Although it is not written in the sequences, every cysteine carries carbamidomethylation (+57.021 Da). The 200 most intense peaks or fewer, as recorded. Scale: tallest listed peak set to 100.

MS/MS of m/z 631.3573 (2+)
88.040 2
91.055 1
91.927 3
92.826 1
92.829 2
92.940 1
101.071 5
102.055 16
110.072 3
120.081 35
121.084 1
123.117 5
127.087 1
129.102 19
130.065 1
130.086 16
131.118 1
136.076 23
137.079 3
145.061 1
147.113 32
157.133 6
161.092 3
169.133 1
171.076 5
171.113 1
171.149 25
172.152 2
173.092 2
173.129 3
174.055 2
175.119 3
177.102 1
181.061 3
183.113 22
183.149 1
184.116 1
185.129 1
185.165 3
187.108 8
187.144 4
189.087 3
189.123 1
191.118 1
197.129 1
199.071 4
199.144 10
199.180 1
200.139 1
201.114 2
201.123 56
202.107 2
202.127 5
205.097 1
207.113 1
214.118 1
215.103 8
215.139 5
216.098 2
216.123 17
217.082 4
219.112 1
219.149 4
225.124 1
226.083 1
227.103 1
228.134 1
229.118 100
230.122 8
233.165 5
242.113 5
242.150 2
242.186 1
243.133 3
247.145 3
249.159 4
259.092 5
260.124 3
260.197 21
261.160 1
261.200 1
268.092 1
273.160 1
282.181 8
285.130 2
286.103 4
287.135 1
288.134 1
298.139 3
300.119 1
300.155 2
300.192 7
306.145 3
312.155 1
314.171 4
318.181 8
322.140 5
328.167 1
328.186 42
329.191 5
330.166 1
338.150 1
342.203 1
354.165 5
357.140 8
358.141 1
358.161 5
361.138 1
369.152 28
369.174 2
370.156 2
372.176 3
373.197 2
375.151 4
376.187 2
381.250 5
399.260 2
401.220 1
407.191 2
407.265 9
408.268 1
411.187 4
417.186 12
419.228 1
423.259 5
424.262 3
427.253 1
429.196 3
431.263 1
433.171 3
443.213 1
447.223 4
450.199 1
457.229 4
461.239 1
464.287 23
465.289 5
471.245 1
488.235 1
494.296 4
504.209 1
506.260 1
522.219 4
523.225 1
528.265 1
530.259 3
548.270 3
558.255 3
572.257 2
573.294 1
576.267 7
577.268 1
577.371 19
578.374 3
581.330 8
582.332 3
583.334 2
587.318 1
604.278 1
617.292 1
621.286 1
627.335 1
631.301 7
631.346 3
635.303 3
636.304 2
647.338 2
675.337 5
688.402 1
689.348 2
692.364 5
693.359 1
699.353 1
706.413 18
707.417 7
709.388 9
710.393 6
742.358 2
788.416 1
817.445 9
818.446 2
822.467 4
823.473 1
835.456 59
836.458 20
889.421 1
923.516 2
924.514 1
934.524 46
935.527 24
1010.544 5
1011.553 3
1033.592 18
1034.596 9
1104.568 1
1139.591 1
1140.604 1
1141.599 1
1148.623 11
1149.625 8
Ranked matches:
1. LDVVEELGFIK: very strong
Modifications: none | Chemical formula: C59H96N12O18 | Calculated monoisotopic mass: 1260.6966 Da | Mass error: +2.8 ppm
Peak assignments:
- 88.040: D immonium
- 102.055: E immonium
- 120.081: F immonium
- 121.084: F immonium 13C
- 129.102: y1-H2O
- 130.086: y1-NH3
- 147.113: y1
- 171.113: internal-LG
- 171.149: internal-VV-CO
- 172.152: internal-VV-CO 13C
- 177.102: internal-GF-CO
- 187.108: internal-DV-CO
- 199.144: internal-VV
- 201.123: a2
- 202.127: a2 13C
- 205.097: internal-GF
- 215.103: internal-DV
- 215.139: internal-EL-CO
- 225.124: internal-EL-H2O
- 229.118: b2
- 230.122: b2 13C
- 233.165: internal-FI-CO
- 242.186: y2-H2O
- 243.133: internal-EL
- 259.092: internal-EE
- 260.197: y2
- 261.160: internal-FI
- 261.200: y2 13C
- 300.155: internal-ELG
- 300.192: a3
- 314.171: internal-DVV
- 318.181: internal-LGF
- 328.186: b3
- 329.191: b3 13C
- 354.165: internal-EEL-H2O
- 358.161: internal-VEE
- 372.176: internal-EEL
- 399.260: a4
- 407.265: y3
- 408.268: y3 13C
- 427.253: b4
- 429.196: internal-EELG
- 431.263: internal-LGFI
- 443.213: internal-DVVE
- 447.223: internal-ELGF
- 457.229: internal-VVEE
- 464.287: y4
- 465.289: y4 13C
- 471.245: internal-VEEL
- 577.371: y5
- 578.374: y5 13C
- 688.402: y6-H2O
- 706.413: y6
- 707.417: y6 13C
- 817.445: y7-H2O
- 818.446: y7-H2O 13C
- 835.456: y7
- 836.458: y7 13C
- 934.524: y8
- 935.527: y8 13C
- 1033.592: y9
- 1034.596: y9 13C
- 1148.623: y10
- 1149.625: y10 13C

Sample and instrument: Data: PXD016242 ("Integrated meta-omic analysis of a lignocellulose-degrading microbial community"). Sample conditions: organism: SEM1b microbial consortium (Ruminiclostridium thermocellum, Coprothermobacter proteolyticus, Methanothermobacter thermautotrophicus and others); material: cells from culture; medium: spruce cellulose medium; time: 13 h. The peptides result from digestion with trypsin. Tandem mass spectra were obtained on Q Exactive by means of HCD fragmentation.